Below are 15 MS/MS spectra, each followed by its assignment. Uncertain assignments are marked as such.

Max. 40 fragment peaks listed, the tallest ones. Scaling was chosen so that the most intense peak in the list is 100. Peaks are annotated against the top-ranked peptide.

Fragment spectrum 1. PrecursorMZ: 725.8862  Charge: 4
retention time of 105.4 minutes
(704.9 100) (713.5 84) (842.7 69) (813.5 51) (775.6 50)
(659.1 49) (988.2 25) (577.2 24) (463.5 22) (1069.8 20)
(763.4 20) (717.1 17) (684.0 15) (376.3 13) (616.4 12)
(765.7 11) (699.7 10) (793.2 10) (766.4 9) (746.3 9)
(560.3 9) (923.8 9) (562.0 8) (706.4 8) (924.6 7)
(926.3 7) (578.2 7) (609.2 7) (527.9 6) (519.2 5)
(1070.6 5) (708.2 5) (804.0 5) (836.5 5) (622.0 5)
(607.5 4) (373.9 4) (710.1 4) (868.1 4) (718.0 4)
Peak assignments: y1 +K[TMT6plex] (376.3); y2 +S (463.5); y3 +N (577.2); y4 +W (763.4); y6 2+ +QY (527.9); y7 2+ +Y (609.2); b12 2+ (793.2); b13 3+ +V (562.0); b14 2+ +Y (923.8); b14 3+ (616.4); b15 2+ +Q (988.2); b16 2+ +Y (1069.8); b16 3+ (713.5); b17 3+ +W (775.6); b18 3+ +N (813.5); y3-NH3 (560.3); y4-NH3 (746.3); y8 2+ or b15 3+ (659.1); b13 2+ or b19 3+ (842.7); y3 iso1 (578.2)
Leading candidate: [TMT6plex]-GPVHLVHSENWVVYQYWNSK[TMT6plex]
Conf.: 0.90
Monoisotopic mass: 2899.5175 Da
Precursor mass error: -0.6 ppm

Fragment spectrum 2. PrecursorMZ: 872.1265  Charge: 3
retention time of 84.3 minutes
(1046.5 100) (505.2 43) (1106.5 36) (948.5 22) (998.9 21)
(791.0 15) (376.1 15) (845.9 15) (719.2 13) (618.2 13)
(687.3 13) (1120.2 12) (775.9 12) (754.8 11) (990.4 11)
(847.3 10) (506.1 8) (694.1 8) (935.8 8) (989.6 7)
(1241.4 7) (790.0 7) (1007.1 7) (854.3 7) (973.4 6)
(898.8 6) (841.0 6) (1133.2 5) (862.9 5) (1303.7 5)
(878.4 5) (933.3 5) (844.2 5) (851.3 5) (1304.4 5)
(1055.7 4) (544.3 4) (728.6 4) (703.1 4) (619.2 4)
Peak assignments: y1 +K[TMT6plex] (376.1); y2 +E (505.2); y3 +L (618.2); y4 +T (719.2); y6 +DV (933.3); y7 +I (1046.5); y11 2+ (754.8); b6 (844.2); b8 +YV (1106.5); b10 +PT (1304.4); b14 2+ (898.8); b15 2+ +V (948.5); b16 2+ +T (998.9); b17 2+ +L (1055.7); b11-H2O 2+ (694.1); b12-H2O 2+ (775.9); b18 2+ or y18-H2O 2+ (1120.2); y2 iso1 (506.1); y3 iso1 (619.2)
Leading candidate: [TMT6plex]-QNGEEGYVPTTYIDVTLEK[TMT6plex]
Conf.: 0.99
Monoisotopic mass: 2613.3580 Da
Precursor mass error: -0.1 ppm

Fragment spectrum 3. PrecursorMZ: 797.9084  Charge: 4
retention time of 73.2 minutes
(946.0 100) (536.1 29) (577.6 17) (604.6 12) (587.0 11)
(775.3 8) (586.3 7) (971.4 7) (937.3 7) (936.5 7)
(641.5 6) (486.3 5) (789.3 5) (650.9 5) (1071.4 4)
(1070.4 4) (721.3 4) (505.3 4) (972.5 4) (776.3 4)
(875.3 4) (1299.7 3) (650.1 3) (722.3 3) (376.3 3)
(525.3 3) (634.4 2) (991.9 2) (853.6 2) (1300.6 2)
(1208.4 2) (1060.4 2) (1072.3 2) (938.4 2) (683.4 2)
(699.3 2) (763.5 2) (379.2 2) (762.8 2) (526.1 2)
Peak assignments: y1 +K[TMT6plex] (376.3); y2 +E (505.3); y3 +E (634.4); y4 +S (721.3); y9 2+ (604.6); y14 2+ (853.6); y16 2+ +PS (946.0); b5 (775.3); b7 +PV (971.4); b8 +V (1070.4); b8 2+ (536.1); b10 +TQ (1299.7); b5 iso1 (776.3); b7 iso1 (972.5); b10 iso1 (1300.6)
Leading candidate: [TMT6plex]-TEVSEPVVTQPSPSVSQPSSSQSEEK[TMT6plex]
Conf.: 0.90
Monoisotopic mass: 3187.6138 Da
Precursor mass error: -2.9 ppm

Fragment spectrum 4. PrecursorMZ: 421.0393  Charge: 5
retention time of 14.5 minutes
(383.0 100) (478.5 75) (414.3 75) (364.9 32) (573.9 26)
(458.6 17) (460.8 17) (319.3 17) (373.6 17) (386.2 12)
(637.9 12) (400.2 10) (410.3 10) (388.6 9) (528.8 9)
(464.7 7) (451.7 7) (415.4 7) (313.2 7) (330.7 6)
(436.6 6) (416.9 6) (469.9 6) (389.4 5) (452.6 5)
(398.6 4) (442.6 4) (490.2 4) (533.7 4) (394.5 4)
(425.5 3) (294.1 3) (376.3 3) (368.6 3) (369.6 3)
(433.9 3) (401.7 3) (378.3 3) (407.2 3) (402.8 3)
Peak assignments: y1 +K[TMT6plex] (376.3); y4 2+ +VRP (364.9); y5 2+ +V (414.3); y6 2+ +Q (478.5); b5 2+ (373.6); b7 2+ +SS (460.8); b9 2+ +PE (573.9); b9 3+ (383.0); b10 2+ +Q (637.9); b11 3+ +V (458.6)
Leading candidate: [TMT6plex]-ANHHGSSPEQVVRPK[TMT6plex]
Conf.: 0.98
Monoisotopic mass: 2100.1594 Da
Precursor mass error: +0.3 ppm

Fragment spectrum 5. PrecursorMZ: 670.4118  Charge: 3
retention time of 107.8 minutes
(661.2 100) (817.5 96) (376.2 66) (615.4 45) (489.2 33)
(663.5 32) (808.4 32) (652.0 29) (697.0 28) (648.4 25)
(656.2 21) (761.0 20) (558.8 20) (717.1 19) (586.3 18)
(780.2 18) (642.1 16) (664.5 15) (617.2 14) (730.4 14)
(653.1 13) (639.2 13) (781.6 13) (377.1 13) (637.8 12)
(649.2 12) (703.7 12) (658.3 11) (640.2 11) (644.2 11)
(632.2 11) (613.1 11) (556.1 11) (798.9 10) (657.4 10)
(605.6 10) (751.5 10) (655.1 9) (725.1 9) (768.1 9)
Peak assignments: y1 +K[TMT6plex] (376.2); y2 +L (489.2); y3 +Q (617.2); y4 +Y (780.2); b9 2+ (558.8); b10 2+ +L (615.4); b11 2+ +Y (697.0); b12 2+ +Q (761.0); b13 2+ +L (817.5); b13-H2O 2+ (808.4); y1 iso1 (377.1)
Leading candidate: [TMT6plex]-LNLTALGGFLYQLK[TMT6plex]
Conf.: 0.90
Monoisotopic mass: 2008.2127 Da
Precursor mass error: +0.4 ppm

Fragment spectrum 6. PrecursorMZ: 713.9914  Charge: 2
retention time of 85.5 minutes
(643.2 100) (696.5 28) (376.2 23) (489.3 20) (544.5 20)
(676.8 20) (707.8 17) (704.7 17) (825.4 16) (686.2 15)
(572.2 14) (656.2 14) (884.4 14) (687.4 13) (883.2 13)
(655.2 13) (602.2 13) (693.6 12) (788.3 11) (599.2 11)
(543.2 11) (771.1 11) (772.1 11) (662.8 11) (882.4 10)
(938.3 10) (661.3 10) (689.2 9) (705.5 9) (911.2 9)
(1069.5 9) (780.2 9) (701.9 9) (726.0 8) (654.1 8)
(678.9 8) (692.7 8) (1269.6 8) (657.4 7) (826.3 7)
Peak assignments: y1 +K[TMT6plex] (376.2); y2 +L (489.3); b3 +[TMT6plex]-QLQ (599.2); b5 +LI (825.4); precursor-H2O 2+ (704.7); b5 iso1 (826.3)
Leading candidate: [TMT6plex]-QLQLILLK[TMT6plex]
Conf.: 0.85
Close rivals: [TMT6plex]-QLQLLLLK[TMT6plex], probability 0.15
The I/L forms fit the peaks equally well.
Monoisotopic mass: 1425.9689 Da
Precursor mass error: -0.4 ppm

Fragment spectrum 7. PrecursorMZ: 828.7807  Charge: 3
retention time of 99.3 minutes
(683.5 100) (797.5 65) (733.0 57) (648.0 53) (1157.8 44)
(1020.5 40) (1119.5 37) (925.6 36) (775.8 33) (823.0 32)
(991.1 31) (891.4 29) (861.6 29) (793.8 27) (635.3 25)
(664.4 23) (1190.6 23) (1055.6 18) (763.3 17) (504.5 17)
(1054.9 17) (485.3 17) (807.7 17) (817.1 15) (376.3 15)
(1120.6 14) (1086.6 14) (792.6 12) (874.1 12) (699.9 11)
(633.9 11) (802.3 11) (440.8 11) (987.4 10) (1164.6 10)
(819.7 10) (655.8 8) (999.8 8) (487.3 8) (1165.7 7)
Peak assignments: y1 +K[TMT6plex] (376.3); y2 +Q (504.5); y3 +M (635.3); y4 +Q (763.3); y5 +Q (891.4); y6 +E (1020.5); y7 +V (1119.5); y8 +A (1190.6); y9 2+ +H (664.4); y10 2+ +A (699.9); y16 2+ (999.8); b7 (987.4); b8 +V (1086.6); b9 +A (1157.8); b10 2+ +H (648.0); b11 2+ +A (683.5); b12 2+ +V (733.0); b13 2+ +E (797.5); b14 2+ +Q (861.6); b15 2+ +Q (925.6); b16 2+ +M (991.1); b17 2+ or y17-H2O 2+ (1054.9); precursor-H2O 3+ (823.0); y7 iso1 (1120.6)
Leading candidate: [TMT6plex]-QEQVTTAVAHAVEQQMQK[TMT6plex]
Conf.: 0.99
Monoisotopic mass: 2483.3208 Da
Precursor mass error: -0.2 ppm

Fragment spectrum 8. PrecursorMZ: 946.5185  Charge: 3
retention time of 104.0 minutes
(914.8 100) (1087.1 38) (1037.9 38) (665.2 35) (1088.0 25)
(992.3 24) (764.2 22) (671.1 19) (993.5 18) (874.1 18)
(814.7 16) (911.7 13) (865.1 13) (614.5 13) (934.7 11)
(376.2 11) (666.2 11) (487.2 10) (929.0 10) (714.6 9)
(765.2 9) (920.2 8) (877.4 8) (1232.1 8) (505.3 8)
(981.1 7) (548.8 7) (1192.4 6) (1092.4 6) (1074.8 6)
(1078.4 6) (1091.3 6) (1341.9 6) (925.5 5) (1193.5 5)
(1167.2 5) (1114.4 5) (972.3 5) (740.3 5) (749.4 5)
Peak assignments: y1 +K[TMT6plex] (376.2); y2 +E (505.3); y3 +C[Carbamidomethyl] (665.2); y4 +V (764.2); y5 +I (877.4); y6 +D (992.3); y7 +V (1091.3); y8 +T (1192.4); y18 2+ (1092.4); b3 +[TMT6plex]-ASV (487.2); b10 (1114.4); b11 2+ +L (614.5); b12 2+ +L (671.1); b13 2+ +S (714.6); b16 2+ +SMT (874.1); b18 2+ +VD (981.1); b19 2+ +I (1037.9); b20 2+ +V (1087.1); b22 2+ +C[Carbamidomethyl]E (1232.1); y11-H2O 2+ (740.3); b15-H2O 2+ (814.7); b16-H2O 2+ (865.1); y3 iso1 (666.2); y4 iso1 (765.2); y8 iso1 (1193.5)
Leading candidate: [TMT6plex]-ASVPATGTSLLLSSMTVDIVC[Carbamidomethyl]EK[TMT6plex]
Conf.: 0.99
Monoisotopic mass: 2836.5332 Da
Precursor mass error: +0.2 ppm

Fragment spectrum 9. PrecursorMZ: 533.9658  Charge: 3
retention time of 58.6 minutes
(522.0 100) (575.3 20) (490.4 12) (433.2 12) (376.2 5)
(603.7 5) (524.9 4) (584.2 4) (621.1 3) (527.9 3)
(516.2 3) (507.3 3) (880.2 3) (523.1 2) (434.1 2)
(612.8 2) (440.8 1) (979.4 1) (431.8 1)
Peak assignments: y1 +K[TMT6plex] (376.2); y2 +G (433.2); b5 (880.2); b6 +V (979.4); b8 2+ +ST (584.2); y3-H2O (516.2); b7-H2O 2+ (524.9); b8-H2O 2+ (575.3); b9-H2O 2+ (603.7); b6 2+ or b2 (490.4); precursor-H2O 3+ (527.9); y2 iso1 (434.1)
Leading candidate: [TMT6plex]-LFC[Carbamidomethyl]TEVSTGK[TMT6plex]
Conf.: 0.99
Monoisotopic mass: 1598.8744 Da
Precursor mass error: +0.7 ppm

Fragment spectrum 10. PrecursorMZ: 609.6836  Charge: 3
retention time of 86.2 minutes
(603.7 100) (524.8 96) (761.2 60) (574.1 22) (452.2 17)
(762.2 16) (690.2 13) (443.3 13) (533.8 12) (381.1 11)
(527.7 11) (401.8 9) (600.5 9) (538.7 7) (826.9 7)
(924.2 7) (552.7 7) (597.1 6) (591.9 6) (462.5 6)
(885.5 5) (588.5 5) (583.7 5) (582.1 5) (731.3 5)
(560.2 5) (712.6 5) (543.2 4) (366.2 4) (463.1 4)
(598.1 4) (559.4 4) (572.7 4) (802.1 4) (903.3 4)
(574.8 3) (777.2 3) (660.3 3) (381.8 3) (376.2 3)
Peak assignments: y6 (761.2); y6 2+ (381.1); y7 +Y (924.2); b4 (660.3); b5 +A (731.3); b6 2+ +A (401.8); b7 +T (903.3); b7 2+ (452.2); b8 2+ +Y (533.8); b9 2+ +P (582.1); b12 2+ +YQV (777.2); b13 2+ +V (826.9); b3-H2O (543.2); b7-H2O 2+ (443.3); b8-H2O 2+ (524.8); precursor-H2O 3+ (603.7); y6 iso1 (762.2)
Leading candidate: [TMT6plex]-IFAVAATYPYQVVR
Conf.: 0.90
Monoisotopic mass: 1826.0293 Da
Precursor mass error: -0.2 ppm

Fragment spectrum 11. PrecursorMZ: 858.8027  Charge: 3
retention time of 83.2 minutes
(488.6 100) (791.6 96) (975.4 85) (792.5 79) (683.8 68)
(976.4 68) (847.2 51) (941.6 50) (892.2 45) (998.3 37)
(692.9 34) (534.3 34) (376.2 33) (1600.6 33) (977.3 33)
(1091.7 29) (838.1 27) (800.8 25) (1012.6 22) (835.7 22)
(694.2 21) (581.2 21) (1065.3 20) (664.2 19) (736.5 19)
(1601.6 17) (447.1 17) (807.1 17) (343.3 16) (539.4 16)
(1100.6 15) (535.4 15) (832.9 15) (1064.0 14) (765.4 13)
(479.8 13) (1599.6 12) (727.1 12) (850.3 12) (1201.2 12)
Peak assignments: y1 +K[TMT6plex] (376.2); y2 +A (447.1); y3 +S (534.3); y6 +GSL (791.6); y8 +PS (975.4); y8 2+ (488.6); b1 +[TMT6plex]-I (343.3); b3 +PV (539.4); b5 +LL (765.4); b10 2+ (664.2); b13 +GSE (1599.6); b13 2+ (800.8); b15 2+ +PS (892.2); b12-H2O 2+ (727.1); y3 iso1 (535.4); y8 iso1 (976.4)
Leading candidate: [TMT6plex]-IPVLLSEEDTGSEPSGSLSAK[TMT6plex]
Conf.: 0.90
Monoisotopic mass: 2573.3842 Da
Precursor mass error: +0.8 ppm

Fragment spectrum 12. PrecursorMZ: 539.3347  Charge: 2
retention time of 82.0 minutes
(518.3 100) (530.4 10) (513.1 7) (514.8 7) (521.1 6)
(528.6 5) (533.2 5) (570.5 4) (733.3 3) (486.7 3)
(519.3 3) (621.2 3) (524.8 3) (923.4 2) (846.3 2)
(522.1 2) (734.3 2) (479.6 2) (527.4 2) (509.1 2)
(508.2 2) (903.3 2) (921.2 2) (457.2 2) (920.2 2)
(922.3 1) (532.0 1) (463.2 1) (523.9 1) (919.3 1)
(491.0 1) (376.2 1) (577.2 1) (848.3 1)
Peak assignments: y5 (621.2); precursor-H2O 2+ (530.4)
Leading candidate: [TMT6plex]-NLIGIYR
Conf.: 0.40
Close rivals: [TMT6plex]-NLLYLGR, probability 0.20
Another sequence also explains some of the peaks.

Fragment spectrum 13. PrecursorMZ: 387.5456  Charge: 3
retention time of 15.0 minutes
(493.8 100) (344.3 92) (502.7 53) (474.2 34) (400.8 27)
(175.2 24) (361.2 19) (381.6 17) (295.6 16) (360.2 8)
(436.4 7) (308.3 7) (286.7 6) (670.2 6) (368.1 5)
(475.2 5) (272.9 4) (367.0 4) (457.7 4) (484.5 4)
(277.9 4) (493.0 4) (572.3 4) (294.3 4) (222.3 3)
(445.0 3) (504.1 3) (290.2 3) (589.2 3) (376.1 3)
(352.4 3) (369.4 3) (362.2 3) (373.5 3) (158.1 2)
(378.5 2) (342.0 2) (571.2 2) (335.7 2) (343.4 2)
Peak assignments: y1 +R (175.2); y2 +D (290.2); y3 +A (361.2); y4 +I (474.2); y5 +D (589.2); y5 2+ (295.6); b3 +[TMT6plex]-GRE (572.3); b4 2+ +D (344.3); b5 2+ +I (400.8); b6 2+ +A (436.4); b7 2+ +D (493.8); precursor-H2O 3+ (381.6); y3 iso1 (362.2); y4 iso1 (475.2)
Leading candidate: [TMT6plex]-GREDIADR
Conf.: 0.99
Monoisotopic mass: 1159.6148 Da
Precursor mass error: +0.1 ppm

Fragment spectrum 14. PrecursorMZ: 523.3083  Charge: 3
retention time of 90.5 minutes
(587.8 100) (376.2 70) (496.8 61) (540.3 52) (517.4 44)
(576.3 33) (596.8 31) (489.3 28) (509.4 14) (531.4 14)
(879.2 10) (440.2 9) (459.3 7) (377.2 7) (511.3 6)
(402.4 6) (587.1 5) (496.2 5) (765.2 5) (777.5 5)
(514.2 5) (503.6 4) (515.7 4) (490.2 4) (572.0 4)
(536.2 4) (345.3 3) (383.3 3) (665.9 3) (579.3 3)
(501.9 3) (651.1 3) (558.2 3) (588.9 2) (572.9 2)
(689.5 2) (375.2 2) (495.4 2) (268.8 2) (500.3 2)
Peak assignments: y1 +K[TMT6plex] (376.2); y2 +L (489.3); y3 +S (576.3); y4 +L (689.5); y5 2+ +N (402.4); b5 2+ (383.3); b6 +N (879.2); b6 2+ (440.2); b7 2+ +L (496.8); b8 2+ +S (540.3); b9 2+ +L (596.8); y3-H2O (558.2); b8-H2O 2+ (531.4); b9-H2O 2+ (587.8); precursor-H2O 3+ (517.4); y1 iso1 (377.2); y2 iso1 (490.2)
Leading candidate: [TMT6plex]-SADYVNLSLK[TMT6plex]
Conf.: 0.99
Monoisotopic mass: 1566.9023 Da
Precursor mass error: +0.5 ppm

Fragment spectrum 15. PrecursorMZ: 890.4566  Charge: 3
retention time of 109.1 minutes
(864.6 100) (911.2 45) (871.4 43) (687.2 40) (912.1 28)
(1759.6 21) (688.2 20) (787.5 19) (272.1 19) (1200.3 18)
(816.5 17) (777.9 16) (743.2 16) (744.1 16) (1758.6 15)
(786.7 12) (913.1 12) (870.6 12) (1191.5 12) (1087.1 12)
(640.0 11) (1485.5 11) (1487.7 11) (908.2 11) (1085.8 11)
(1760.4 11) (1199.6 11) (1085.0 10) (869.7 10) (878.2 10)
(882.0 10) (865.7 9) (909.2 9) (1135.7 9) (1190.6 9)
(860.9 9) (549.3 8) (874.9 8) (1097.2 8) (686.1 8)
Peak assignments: y6 (686.1); y8 +PQ (911.2); y9 +W (1097.2); y9 2+ (549.3); b4 (687.2); b11 (1485.5); b11 2+ (743.2); b12 2+ +S (786.7); b13 +W (1758.6); b17 2+ (1085.0); b18 2+ +T (1135.7); b19 2+ +Q (1199.6); b12-H2O 2+ (777.9); b19-H2O 2+ (1190.6); b13-H2O 2+ or b13-NH3 2+ (871.4); y15-NH3 2+ or y15-H2O 2+ (878.2); b4 iso1 (688.2); y8 iso1 (912.1)
Leading candidate: [TMT6plex]-NITEPLC[Carbamidomethyl]SLDISWPQNATQPR
Conf.: 0.90
Monoisotopic mass: 2668.3482 Da
Precursor mass error: -0.1 ppm

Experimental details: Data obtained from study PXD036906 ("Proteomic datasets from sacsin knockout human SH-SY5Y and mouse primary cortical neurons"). The sample is from Mus musculus. Enzymatic digestion was performed using trypsin. Fragmentation | CID. Low-resolution MS/MS; allow 0.5 m/z on fragment masses.